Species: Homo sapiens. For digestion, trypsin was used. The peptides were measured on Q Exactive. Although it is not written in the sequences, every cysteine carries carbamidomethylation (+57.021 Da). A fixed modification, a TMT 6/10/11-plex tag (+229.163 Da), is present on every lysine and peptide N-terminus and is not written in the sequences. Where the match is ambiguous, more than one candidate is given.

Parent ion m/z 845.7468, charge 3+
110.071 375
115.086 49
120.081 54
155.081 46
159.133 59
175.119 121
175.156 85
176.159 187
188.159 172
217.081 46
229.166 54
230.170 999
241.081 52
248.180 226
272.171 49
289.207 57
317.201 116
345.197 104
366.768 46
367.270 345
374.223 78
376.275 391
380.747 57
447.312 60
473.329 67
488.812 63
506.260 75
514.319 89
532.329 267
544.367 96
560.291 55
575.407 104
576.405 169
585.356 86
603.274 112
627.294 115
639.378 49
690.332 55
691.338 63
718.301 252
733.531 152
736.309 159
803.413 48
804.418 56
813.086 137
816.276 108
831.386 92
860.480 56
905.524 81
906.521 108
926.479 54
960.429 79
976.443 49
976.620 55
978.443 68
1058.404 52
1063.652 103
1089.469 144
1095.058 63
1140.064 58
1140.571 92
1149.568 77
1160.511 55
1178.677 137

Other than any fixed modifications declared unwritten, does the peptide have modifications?
Yes, phosphorylation on S4.

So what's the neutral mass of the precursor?
Applying (m/z − 1.00728) × 3 yields 2534.219 Da.

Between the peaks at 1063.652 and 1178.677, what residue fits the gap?
Peak-to-peak difference 115.025; matches aspartate (D), residue mass 115.027.

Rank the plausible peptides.
SGCS(+79.97)DLEEAVDSGADKK, 99%

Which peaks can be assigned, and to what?
y1+ = 376.275; y2+ = 733.531; y2++ = 367.270; y5+ = 976.620; y5++ = 488.812; y6+ = 1063.652; y6++ = 532.329; y7+ = 1178.677; y8++ = 639.378; y12++ = 860.480; b1+ = 317.201; b2+ = 374.223; b5+ = 816.276; b7+ = 1058.404; b4-H3PO4+ = 603.274; b5-H3PO4+ = 718.301; b6-H3PO4+ = 831.386; b7-H3PO4+ = 960.429; b8-H3PO4+ = 1089.469; b9-H3PO4+ = 1160.511; a1+ = 289.207; a3+ = 506.260; p-H3PO4+++ = 813.086; whole tag = 230.170

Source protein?
Golgi-specific brefeldin A-resistance guanine nucleotide exchange factor 1 (GBF1, Q92538), residues 660 to 676.

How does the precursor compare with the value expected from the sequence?
m/z (calc) = 845.7466; error = +0.2 ppm.

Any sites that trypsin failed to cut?
Missed sites: 1, after K16.

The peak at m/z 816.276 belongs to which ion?
m/z 816.276 corresponds to b5+, i.e. the first 5 residues (SGCSD), charge 1+.